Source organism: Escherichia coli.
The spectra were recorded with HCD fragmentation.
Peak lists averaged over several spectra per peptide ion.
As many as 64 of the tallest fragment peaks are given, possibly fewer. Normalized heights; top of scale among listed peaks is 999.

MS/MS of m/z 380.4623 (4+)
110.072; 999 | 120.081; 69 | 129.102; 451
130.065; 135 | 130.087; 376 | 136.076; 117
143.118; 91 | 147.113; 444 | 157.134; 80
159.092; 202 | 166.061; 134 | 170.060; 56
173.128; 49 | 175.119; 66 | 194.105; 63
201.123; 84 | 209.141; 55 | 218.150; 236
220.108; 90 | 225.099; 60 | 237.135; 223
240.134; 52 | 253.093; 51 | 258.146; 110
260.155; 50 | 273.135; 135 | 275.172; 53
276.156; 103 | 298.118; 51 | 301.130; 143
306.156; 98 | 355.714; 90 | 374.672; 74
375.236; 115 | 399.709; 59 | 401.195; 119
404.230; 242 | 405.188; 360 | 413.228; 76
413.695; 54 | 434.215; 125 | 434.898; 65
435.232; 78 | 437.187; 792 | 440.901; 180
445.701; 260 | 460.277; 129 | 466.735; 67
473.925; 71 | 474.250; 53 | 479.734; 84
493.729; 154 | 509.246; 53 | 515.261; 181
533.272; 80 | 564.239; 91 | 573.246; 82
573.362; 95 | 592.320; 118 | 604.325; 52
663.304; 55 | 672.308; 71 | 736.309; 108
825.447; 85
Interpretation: VVHSSAIDHLAIEK (0.99)
Mods: none
Elemental formula: C67H111N19O21
Theoretical neutral mass: 1517.8202 Da
Explained peaks:
110.072; 999 "immonium H" | 120.081; 69 "?" | 129.102; 451 "y1-H2O"
130.065; 135 "?" | 130.087; 376 "y1-NH3" | 136.076; 117 "?"
143.118; 91 "?" | 147.113; 444 "y1" | 157.134; 80 "?"
159.092; 202 "?" | 166.061; 134 "?" | 170.060; 56 "?"
173.128; 49 "?" | 175.119; 66 "?" | 194.105; 63 "?"
201.123; 84 "?" | 209.141; 55 "?" | 218.150; 236 "?"
220.108; 90 "?" | 225.099; 60 "?" | 237.135; 223 "?"
240.134; 52 "?" | 253.093; 51 "?" | 258.146; 110 "y2-H2O"
260.155; 50 "?" | 273.135; 135 "?" | 275.172; 53 "?"
276.156; 103 "y2" | 298.118; 51 "?" | 301.130; 143 "?"
306.156; 98 "?" | 355.714; 90 "y6²⁺" | 374.672; 74 "?"
375.236; 115 "?" | 399.709; 59 "?" | 401.195; 119 "?"
404.230; 242 "?" | 405.188; 360 "?" | 413.228; 76 "y7²⁺"
413.695; 54 "?" | 434.215; 125 "?" | 434.898; 65 "?"
435.232; 78 "?" | 437.187; 792 "?" | 440.901; 180 "y12³⁺"
445.701; 260 "?" | 460.277; 129 "y4" | 466.735; 67 "?"
473.925; 71 "y13³⁺" | 474.250; 53 "?" | 479.734; 84 "?"
493.729; 154 "?" | 509.246; 53 "?" | 515.261; 181 "?"
533.272; 80 "?" | 564.239; 91 "?" | 573.246; 82 "?"
573.362; 95 "y5" | 592.320; 118 "y11²⁺" | 604.325; 52 "?"
663.304; 55 "?" | 672.308; 71 "?" | 736.309; 108 "?"
825.447; 85 "y7"